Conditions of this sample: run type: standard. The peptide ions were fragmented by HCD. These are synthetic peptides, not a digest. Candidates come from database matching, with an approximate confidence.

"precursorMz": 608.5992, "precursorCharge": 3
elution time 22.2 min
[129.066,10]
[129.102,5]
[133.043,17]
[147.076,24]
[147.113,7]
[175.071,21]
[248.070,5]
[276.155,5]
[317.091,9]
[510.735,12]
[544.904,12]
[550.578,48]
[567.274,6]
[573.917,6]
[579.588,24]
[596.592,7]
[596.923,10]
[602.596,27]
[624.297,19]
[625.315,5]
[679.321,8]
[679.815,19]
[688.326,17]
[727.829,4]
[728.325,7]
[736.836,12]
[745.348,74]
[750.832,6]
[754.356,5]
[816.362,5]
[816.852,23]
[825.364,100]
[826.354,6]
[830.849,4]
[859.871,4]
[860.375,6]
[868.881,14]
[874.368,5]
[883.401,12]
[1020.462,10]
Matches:
* SSC[Carbamidomethyl]NQNLHEETTFEK [0.99]
Modifications: carbamidomethylation on C3
Calculated mass: 1822.7792 Da
Explained intensity: 88%
Order not shown by the fragments: T11-F13
What each peak is: y1-18 = 129.102, imm. C(cam) = 133.043, a2 = 147.076, y1 = 147.113, b2 = 175.071, SC[Carbamidomethyl] internal = 248.070, y2 = 276.155, b3-18 = 317.091, y8^2 = 510.735, y13^3 = 550.578, y9^2 = 567.274, y14^3 = 579.588, precursor-18^3 = 602.596, y10^2 = 624.297, y5 = 625.315, y11-18^2 = 679.321, y11-17^2 = 679.815, y11^2 = 688.326, y12-17^2 = 736.836, y12^2 = 745.348, y6 = 754.356, y13-18^2 = 816.362, y13-17^2 = 816.852, y13^2 = 825.364, y14-18^2 = 859.871, y14-17^2 = 860.375, y14^2 = 868.881, y7 = 883.401, y8 = 1020.462